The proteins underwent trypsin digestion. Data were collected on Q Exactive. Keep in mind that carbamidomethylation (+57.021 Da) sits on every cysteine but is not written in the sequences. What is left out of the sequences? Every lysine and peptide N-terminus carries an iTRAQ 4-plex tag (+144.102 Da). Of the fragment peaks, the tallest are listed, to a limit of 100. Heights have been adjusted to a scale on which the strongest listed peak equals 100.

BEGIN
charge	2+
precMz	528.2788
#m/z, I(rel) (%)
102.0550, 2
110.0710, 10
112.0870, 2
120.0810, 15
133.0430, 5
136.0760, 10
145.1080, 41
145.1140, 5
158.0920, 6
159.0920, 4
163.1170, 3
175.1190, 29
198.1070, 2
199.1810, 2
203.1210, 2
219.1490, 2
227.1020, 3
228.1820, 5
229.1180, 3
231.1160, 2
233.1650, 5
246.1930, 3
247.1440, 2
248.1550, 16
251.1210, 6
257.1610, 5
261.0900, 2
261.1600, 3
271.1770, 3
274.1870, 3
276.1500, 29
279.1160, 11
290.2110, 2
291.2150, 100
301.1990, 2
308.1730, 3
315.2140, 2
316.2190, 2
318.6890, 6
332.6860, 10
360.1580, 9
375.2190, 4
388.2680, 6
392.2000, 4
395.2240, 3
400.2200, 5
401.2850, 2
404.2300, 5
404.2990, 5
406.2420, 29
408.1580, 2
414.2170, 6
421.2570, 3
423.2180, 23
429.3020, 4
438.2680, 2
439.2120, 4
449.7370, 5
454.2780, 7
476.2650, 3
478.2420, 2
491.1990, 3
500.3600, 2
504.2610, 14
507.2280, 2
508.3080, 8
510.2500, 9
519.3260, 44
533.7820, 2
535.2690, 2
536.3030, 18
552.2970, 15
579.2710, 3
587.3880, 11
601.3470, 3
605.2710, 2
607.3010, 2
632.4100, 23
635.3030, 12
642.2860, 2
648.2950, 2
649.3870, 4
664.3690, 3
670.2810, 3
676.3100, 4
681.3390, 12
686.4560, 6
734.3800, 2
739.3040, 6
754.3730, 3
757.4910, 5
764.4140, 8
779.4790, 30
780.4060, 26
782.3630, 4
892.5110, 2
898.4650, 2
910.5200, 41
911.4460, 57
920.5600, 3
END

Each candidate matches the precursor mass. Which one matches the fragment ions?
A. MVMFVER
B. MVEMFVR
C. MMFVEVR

MVEMFVR, labeled B.

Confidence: high
Annotated peaks: {"102.0550": "immonium E", "112.0870": "immonium R-NH3", "120.0810": "immonium F", "145.1080": "intact tag", "158.0920": "y1-NH3", "175.1190": "y1", "248.1550": "a1", "257.1610": "y2-NH3", "274.1870": "y2", "276.1500": "b1", "360.1580": "VEM internal", "375.2190": "b2", "404.2300": "y3-NH3", "408.1580": "EMF internal", "421.2570": "y3", "476.2650": "a3", "504.2610": "b3", "507.2280": "VEMF internal", "535.2690": "y4-NH3", "552.2970": "y4", "635.3030": "b4", "681.3390": "y5", "754.3730": "a5", "780.4060": "y6", "782.3630": "b5"}